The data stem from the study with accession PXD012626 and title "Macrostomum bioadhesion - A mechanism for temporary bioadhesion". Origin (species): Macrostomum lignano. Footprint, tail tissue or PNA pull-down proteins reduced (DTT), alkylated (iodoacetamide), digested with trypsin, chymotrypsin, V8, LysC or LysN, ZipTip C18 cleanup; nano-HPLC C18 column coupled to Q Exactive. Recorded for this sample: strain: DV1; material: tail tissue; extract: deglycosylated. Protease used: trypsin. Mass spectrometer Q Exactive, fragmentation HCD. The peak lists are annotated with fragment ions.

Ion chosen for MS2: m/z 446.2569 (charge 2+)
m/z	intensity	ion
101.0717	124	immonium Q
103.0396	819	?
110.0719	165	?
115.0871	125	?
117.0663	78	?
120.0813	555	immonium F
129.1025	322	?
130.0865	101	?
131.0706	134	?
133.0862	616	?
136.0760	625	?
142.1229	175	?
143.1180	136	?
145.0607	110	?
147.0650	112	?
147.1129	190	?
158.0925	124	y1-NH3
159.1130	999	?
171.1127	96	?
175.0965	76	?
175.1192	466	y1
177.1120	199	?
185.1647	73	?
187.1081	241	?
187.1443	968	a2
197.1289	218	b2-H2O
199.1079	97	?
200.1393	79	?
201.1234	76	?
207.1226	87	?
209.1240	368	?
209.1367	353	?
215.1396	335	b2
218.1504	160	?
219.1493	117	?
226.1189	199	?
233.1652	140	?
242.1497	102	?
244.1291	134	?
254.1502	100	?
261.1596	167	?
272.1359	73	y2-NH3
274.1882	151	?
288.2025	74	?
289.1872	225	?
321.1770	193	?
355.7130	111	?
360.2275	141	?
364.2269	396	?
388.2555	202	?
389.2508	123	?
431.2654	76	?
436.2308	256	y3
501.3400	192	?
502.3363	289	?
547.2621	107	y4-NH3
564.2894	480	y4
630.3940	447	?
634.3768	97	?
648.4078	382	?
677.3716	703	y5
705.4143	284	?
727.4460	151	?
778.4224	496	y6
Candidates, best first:
- ITIQFNR (0.99)
Elemental formula: C40H66N12O11 | Calculated mass: 890.4974 Da | Precursor mass error: +2.1 ppm | Intensity explained: 31% | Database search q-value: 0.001 | Measured neutral mass: 890.499 Da | Order not fixed by the main ion series: F5-N6